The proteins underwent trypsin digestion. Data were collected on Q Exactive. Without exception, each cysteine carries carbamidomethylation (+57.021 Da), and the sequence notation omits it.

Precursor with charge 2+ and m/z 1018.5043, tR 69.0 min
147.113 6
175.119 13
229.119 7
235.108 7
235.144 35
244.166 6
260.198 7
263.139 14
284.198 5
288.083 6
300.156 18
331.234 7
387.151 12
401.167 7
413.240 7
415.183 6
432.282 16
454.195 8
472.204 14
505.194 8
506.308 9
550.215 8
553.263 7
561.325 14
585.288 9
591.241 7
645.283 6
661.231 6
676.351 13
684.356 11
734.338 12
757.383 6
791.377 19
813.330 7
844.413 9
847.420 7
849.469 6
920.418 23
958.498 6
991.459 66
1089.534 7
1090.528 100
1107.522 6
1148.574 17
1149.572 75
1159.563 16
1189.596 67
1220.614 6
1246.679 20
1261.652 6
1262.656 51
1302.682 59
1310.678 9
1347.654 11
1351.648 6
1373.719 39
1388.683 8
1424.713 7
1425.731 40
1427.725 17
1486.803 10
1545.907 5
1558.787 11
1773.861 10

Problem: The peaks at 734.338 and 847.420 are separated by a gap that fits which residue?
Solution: The residue mass of leucine or isoleucine (L/I) is 113.084, which matches the gap of 113.082.

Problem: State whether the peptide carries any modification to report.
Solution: None.

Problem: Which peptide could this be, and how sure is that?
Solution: YVGDDLALVVAEDDETALK 0.99

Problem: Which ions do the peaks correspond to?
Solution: 147.11 = y1, 260.20 = y2, 331.23 = y3, 432.28 = y4, 561.33 = y5, 676.35 = y6, 791.38 = y7, 920.42 = y8, 991.46 = y9, 1090.53 = y10, 1189.60 = y11, 1302.68 = y12, 1373.72 = y13, 1486.80 = y14, 263.14 = b2, 550.22 = b5, 734.34 = b7, 847.42 = b8, 645.28 = b6-H2O, 235.14 = a2, 229.12 = DL internal, 284.20 = ALV internal, 288.08 = GDD internal, 300.16 = DLA internal, 387.15 = VGDD internal, 401.17 = GDDL internal, 413.24 = DLAL internal, 415.18 = DDLA internal

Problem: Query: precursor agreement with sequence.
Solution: The calculated m/z is 1018.5071, so the error is -2.8 ppm.

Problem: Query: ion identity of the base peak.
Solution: At m/z 1090.528 the ion is y10, which denotes the last 10 residues (VAEDDETALK), charge 1+.

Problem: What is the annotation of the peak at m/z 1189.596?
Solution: The signal at m/z 1189.596 is annotated y11: the last 11 residues (VVAEDDETALK), charge 1+.

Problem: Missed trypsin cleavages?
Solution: Missed sites: 0.